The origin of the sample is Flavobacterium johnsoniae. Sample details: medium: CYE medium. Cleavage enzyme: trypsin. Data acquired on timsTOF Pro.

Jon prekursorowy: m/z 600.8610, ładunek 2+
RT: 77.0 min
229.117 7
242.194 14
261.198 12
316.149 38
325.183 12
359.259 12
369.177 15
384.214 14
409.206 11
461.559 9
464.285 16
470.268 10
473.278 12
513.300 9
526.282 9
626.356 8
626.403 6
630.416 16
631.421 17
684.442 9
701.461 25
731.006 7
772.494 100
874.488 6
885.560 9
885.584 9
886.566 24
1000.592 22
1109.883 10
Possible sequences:
1) SIDLAAVTAVLK: firm, 99%
Elemental formula: C54H97N13O17 | Backbone bonds with an ion: 6 of 11 | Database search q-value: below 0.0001 | Taxon: Flavobacterium johnsoniae | Neutral mass: 1199.707 Da | Residues the ladder does not order: S1-I2, V7-A9, V10-K12
What each peak is:
- ID internal, 229.117
- b3, 316.149
- y3, 359.259
- y6, 630.416
- y7-17, 684.442
- y7, 701.461
- y8, 772.494
- y9, 885.584
- y10, 1000.592